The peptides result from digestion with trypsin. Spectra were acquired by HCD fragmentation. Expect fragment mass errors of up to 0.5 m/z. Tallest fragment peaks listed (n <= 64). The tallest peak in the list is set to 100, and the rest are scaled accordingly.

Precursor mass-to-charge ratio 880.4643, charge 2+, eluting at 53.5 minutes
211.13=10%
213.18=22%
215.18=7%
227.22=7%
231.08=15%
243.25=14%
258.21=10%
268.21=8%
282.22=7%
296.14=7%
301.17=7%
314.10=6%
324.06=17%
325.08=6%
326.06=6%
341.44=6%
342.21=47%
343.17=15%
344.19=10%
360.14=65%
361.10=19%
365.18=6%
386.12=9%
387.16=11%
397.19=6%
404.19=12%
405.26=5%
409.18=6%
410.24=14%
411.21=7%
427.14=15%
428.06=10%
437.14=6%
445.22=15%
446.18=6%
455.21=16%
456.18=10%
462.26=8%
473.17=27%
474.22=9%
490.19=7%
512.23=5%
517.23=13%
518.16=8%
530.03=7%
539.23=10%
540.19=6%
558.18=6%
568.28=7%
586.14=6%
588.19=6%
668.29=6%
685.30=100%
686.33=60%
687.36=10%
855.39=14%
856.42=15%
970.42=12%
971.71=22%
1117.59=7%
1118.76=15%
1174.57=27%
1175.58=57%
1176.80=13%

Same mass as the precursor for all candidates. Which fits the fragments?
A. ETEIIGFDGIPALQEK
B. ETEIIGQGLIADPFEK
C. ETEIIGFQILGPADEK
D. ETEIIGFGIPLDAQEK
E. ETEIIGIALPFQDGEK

ETEIIGFDGIPALQEK, labeled A. Matched fragment ions of the b and y series: 13 for A, 7 for B, 9 for C, 9 for D and 7 for E.

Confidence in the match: 99%
Marked peaks:
ion	m/z
b2-H2O	213.18
b2	231.08
b3-H2O	342.21
b3	360.14
b3 iso1	361.10
y3-H2O	386.12
y3-NH3	387.16
y3	404.19
a4	445.22
b4-H2O	455.21
b4	473.17
b4 iso1	474.22
y4	517.23
a5	558.18
b5-H2O	568.28
b5	586.14
y5	588.19
y6-NH3	668.29
y6	685.30
y8	855.39
y9	970.42
y10	1117.59
y11	1174.57